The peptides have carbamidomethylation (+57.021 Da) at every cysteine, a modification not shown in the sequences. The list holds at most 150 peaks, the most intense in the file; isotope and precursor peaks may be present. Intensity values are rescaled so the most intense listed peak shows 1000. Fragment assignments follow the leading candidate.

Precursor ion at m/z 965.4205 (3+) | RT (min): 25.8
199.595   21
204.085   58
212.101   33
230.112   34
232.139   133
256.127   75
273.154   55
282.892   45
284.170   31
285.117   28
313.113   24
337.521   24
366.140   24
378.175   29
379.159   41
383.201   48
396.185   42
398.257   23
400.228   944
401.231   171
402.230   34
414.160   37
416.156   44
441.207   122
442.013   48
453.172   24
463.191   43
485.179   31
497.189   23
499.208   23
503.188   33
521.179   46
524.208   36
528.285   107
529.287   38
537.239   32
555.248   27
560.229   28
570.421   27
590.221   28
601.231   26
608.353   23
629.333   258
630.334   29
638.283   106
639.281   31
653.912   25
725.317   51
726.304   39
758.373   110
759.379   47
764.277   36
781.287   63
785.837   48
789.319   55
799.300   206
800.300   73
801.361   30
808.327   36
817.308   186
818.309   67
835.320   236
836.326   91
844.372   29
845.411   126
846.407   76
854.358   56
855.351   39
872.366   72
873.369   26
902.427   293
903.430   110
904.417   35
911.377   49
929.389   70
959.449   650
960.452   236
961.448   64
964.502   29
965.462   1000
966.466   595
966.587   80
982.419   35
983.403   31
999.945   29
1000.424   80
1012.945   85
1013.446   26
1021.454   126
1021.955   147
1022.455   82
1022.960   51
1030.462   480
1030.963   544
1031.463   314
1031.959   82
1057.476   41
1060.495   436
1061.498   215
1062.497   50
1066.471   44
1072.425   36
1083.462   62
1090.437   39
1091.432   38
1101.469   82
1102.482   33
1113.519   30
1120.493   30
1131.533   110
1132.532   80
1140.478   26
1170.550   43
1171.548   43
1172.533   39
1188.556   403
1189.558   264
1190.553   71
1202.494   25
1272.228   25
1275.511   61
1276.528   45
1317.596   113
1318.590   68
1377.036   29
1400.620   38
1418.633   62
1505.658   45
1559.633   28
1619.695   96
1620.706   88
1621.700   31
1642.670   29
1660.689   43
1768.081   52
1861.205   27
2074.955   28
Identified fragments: 400.228 y4; 959.449 y10; 1030.963 y23^2 iso1; 1030.462 y23^2; 1060.495 y11; 1188.556 y13; 1031.463 y23^2 iso2; 902.427 y9; 1189.558 y13 iso1; 629.333 y6; 835.320 b9; 960.452 y10 iso1; 1061.498 y11 iso1; 817.308 b9-H2O; 401.231 y4 iso1; 1021.955 y23-H2O^2 iso1; 232.139 y2; 845.411 y8; 1021.454 y23-H2O^2; 441.207 internal-PGTGQ; 1317.596 y14; 903.430 y9 iso1; 1131.533 y12; 758.373 y7; 528.285 y5; 836.326 b9 iso1; 1022.455 y23-H2O^2 iso2; 1031.959 y23^2 iso3; 1132.532 y12 iso1; 846.407 y8 iso1; 256.127 b3; 1190.553 y13 iso2; 1318.590 y14 iso1; 818.309 b9-H2O iso1; 961.448 y10 iso2; 1418.633 y15; 1275.511 b14; 1022.960 y23-H2O^2 iso3; 1062.497 y11 iso2; 383.201 y4-NH3; 759.379 y7 iso1; 1505.658 y16; 416.156 b4; 1170.550 y13-H2O; 1171.548 y13-H2O iso1; 1057.476 y24-NH3^2; 1090.437 b12; 1400.620 y15-H2O; 529.287 y5 iso1; 1091.432 b12 iso1; 764.277 b8; 1072.425 b12-H2O; 230.112 internal-TQ; 402.230 y4 iso2; 212.101 internal-TQ-H2O; 503.188 b5; 485.179 b5-H2O; 801.361 y18-H2O^2; 1113.519 y12-H2O; 630.334 y6 iso1; 1559.633 b18-H2O; 590.221 b6
Interpretation: GPTCSSSSAPGTGQGGSTEGATGGSETQPAGR
Posterior probability: 0.99
Formula: C111H180N38O51S | Theoretical neutral mass: 2893.2380 Da | Mass error: +0.6 ppm | Bond coverage: 22 of 31 | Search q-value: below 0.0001 | Order not shown by the fragments: G1-T3, P10-T12, G13-Q14, P29-A30, G31-R32

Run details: This sample is of Sparus aurata origin. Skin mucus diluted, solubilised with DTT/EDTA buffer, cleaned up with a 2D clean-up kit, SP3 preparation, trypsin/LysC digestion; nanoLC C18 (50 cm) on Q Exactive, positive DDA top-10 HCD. For digestion, trypsin was used. The instrument was Q Exactive.